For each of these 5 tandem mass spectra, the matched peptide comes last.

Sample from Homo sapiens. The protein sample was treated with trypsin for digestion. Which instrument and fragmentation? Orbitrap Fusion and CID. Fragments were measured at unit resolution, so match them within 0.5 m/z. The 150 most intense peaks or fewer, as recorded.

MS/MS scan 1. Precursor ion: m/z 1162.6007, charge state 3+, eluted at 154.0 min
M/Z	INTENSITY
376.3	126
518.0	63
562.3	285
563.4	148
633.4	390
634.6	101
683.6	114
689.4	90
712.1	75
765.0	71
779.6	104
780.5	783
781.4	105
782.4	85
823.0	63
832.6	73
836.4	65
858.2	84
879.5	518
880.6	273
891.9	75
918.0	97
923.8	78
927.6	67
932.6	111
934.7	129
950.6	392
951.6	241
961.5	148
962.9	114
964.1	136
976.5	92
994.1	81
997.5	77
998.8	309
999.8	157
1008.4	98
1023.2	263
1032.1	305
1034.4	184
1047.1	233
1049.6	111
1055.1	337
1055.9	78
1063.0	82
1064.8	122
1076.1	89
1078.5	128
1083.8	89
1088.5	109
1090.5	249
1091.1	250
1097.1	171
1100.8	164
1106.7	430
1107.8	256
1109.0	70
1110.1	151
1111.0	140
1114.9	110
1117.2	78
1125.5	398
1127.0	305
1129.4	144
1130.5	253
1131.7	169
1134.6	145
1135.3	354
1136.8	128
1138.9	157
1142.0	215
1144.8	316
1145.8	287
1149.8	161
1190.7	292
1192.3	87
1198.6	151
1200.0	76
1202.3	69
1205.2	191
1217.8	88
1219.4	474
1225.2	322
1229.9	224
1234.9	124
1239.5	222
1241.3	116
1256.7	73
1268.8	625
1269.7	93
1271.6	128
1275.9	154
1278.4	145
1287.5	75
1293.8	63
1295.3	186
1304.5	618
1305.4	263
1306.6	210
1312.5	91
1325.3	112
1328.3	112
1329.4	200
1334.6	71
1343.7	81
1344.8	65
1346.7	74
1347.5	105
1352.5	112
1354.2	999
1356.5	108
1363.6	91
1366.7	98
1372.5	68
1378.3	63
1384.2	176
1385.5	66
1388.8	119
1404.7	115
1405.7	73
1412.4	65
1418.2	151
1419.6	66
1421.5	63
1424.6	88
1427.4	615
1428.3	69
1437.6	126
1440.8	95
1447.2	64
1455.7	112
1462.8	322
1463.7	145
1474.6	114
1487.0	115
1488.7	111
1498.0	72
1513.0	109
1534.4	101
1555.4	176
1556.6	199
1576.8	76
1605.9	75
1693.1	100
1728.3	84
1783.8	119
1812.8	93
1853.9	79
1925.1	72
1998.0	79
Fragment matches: 376.3 (y1), 562.3 (y2), 633.4 (y3), 780.5 (y4), 879.5 (y5), 950.6 (y6), 1049.6 (y7), 1106.7 (y8), 1306.6 (y10), 689.4 (y11++), 961.5 (b6), 1440.8 (b10), 1853.9 (b14), 927.6 (b14++), 1925.1 (b15), 962.9 (b15++), 998.8 (b16++), 1055.1 (b17++), 1090.5 (b18++), 1190.7 (b20++), 1219.4 (b21++), 1268.8 (b22++), 1304.5 (b23++), 1427.4 (b25++), 1462.8 (b26++), 932.6 (y6-H2O), 1295.3 (b23-H2O++), 1418.2 (b25-H2O++), 781.4 (y4 iso1), 880.6 (y5 iso1), 951.6 (y6 iso1), 1107.8 (y8 iso1)
Possible identities: {"(tmt)-WSAC(cam)NIYSTQNEVAAALAEAGVAVFAWK(tmt)": "fairly confident, 90%"}

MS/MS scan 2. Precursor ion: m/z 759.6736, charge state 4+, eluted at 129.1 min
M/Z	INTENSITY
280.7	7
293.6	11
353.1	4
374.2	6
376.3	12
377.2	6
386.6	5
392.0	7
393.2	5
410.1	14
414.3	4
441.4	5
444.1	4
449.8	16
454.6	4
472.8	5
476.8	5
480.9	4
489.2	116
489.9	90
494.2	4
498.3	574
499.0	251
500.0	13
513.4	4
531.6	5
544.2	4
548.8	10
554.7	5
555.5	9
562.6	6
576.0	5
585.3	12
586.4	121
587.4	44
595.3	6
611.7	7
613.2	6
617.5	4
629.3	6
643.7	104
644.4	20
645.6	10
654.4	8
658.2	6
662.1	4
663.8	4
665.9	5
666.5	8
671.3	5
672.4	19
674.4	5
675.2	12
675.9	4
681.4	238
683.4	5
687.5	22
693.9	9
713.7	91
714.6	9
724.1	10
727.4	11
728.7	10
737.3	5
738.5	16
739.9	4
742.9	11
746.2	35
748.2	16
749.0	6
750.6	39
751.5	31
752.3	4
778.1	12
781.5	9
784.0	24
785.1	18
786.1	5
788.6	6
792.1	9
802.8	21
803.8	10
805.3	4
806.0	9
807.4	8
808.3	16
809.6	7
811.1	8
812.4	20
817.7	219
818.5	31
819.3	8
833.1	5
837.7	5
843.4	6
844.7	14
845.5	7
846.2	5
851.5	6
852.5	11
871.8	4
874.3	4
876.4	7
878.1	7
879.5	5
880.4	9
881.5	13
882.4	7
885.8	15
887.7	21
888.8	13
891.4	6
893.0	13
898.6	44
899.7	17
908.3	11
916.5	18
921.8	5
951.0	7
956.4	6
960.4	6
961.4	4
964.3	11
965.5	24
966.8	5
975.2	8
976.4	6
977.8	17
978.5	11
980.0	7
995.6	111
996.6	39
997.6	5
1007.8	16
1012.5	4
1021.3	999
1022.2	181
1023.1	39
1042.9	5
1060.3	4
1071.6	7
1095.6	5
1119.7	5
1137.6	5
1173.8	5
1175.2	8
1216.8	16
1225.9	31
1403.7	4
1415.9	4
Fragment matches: 586.4 (y3), 687.5 (y4), 898.6 (y6), 995.6 (y7), 498.3 (y7++), 643.7 (b15+++), 1021.3 (b16++), 681.4 (b16+++), 713.7 (b17+++), 784.0 (b19+++), 1225.9 (b20++), 817.7 (b20+++), 887.7 (b22+++), 587.4 (y3 iso1), 899.7 (y6 iso1), 996.6 (y7 iso1)
Possible identities: {"(tmt)-VSFGGHLRPELFDENLPPNTPLK(tmt)": "fairly confident, 90%"}

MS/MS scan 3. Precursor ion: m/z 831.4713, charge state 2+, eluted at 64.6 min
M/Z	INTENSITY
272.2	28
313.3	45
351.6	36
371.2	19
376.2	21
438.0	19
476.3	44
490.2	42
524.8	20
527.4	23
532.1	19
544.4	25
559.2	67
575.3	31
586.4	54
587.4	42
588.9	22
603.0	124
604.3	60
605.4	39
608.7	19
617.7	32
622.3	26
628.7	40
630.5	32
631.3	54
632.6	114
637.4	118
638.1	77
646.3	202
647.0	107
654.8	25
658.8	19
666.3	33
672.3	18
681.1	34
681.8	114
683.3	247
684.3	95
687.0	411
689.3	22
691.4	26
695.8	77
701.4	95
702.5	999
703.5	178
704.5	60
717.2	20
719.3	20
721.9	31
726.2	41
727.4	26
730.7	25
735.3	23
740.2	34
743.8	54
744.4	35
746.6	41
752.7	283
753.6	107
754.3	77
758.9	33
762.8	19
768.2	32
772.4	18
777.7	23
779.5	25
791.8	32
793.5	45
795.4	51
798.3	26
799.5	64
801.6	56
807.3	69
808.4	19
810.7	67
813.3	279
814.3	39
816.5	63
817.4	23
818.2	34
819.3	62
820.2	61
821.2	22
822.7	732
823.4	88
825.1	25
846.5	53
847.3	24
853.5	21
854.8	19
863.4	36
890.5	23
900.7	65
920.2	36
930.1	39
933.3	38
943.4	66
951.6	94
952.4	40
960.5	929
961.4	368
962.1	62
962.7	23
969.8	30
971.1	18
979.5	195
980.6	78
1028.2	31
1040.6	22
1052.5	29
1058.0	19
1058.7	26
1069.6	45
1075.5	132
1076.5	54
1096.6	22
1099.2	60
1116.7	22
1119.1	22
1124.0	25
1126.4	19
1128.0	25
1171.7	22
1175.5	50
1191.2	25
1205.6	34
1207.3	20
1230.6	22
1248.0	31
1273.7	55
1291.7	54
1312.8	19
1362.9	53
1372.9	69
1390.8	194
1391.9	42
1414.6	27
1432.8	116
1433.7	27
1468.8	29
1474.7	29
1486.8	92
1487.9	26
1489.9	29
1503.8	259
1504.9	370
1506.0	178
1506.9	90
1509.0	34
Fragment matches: 272.2 (y2), 371.2 (y3), 683.3 (y6), 960.5 (y8), 1075.5 (y9), 702.5 (b2), 816.5 (b3), 979.5 (b4), 603.0 (b6++), 1291.7 (b7), 646.3 (b7++), 1390.8 (b8), 666.3 (y6-NH3), 943.4 (y8-NH3), 799.5 (b3-NH3), 1273.7 (b7-H2O), 637.4 (b7-H2O++), 687.0 (b8-H2O++), 951.6 (a4), 822.7 (precursor-H2O++), 703.5 (b2 iso1), 817.4 (b3 iso1), 961.4 (y8 iso1), 980.6 (b4 iso1), 1391.9 (b8 iso1)
Possible identities: {"(tmt)-K(tmt)DNYPQSVPR": "confident, 99%"}

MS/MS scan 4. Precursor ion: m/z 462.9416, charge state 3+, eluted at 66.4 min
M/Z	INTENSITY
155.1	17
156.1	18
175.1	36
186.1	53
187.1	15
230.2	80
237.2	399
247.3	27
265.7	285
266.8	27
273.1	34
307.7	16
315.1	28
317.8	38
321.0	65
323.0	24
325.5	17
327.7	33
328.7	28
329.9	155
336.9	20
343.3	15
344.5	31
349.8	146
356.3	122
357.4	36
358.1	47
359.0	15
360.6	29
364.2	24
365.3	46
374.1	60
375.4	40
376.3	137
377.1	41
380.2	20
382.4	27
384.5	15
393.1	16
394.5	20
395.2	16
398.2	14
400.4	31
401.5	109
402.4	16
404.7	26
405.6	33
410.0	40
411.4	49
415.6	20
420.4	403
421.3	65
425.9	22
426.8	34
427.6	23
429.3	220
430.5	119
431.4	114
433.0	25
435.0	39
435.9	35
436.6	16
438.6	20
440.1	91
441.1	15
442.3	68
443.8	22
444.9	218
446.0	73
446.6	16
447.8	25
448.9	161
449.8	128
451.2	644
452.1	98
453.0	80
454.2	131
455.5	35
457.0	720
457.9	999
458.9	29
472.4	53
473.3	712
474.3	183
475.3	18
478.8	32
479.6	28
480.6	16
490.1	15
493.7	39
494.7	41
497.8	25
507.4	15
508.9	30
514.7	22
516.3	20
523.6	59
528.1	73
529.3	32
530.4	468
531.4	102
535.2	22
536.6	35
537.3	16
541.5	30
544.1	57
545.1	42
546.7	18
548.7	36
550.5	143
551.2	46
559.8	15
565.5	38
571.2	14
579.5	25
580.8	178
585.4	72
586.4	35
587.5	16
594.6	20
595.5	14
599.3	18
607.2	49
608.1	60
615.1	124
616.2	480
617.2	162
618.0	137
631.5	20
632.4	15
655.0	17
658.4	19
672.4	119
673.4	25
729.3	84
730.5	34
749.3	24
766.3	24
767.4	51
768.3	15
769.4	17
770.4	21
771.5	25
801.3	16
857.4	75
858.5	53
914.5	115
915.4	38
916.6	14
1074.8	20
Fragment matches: 376.3 (y1), 473.3 (y2), 237.2 (y2++), 530.4 (y3), 265.7 (y3++), 329.9 (y4++), 400.4 (b2), 585.4 (b4), 672.4 (b5), 729.3 (b6), 857.4 (b7), 429.3 (b7++), 914.5 (b8), 457.9 (b8++), 356.3 (b6-H2O++), 420.4 (b7-H2O++), 448.9 (b8-H2O++), 457.0 (precursor-H2O+++), 377.1 (y1 iso1), 474.3 (y2 iso1), 531.4 (y3 iso1), 586.4 (b4 iso1), 673.4 (b5 iso1), 915.4 (b8 iso1)
Possible identities: {"(tmt)-LGQGSGQGPK(tmt)": "confident, 99%"}

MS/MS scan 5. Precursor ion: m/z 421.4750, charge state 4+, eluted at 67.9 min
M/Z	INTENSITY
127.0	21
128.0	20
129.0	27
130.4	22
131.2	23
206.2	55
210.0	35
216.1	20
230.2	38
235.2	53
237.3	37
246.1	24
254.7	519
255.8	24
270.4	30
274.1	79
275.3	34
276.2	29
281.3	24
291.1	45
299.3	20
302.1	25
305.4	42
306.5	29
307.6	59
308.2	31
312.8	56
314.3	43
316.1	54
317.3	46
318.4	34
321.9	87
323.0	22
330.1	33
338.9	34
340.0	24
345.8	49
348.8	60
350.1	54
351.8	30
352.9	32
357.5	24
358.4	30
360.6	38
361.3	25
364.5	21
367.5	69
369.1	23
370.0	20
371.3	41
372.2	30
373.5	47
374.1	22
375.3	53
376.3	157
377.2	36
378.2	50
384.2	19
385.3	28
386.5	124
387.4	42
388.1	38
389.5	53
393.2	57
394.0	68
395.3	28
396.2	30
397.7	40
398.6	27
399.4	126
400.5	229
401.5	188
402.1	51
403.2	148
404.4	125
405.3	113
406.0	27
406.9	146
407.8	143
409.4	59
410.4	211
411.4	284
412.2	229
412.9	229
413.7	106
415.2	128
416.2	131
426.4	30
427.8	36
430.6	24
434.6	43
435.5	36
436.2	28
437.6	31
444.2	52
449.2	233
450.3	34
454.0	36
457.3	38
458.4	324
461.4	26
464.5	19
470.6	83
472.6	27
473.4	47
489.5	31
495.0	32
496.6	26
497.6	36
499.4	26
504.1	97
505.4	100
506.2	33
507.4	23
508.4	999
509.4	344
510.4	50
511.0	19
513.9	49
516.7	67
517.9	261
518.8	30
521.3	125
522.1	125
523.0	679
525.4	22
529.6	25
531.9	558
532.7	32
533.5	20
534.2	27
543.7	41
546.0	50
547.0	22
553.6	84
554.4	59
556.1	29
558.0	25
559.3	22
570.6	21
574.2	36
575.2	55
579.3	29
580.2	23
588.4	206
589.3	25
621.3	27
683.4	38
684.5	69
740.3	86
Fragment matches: 411.4 (y3), 508.4 (y4), 254.7 (y4++), 521.3 (y9++), 505.4 (b3), 321.9 (b4++), 458.4 (b7++), 531.9 (b8++), 588.4 (b9++), 449.2 (b7-H2O++), 523.0 (b8-H2O++), 509.4 (y4 iso1)
Possible identities: {"(tmt)-STSHGDTFLPHVR": "confident, 99%"}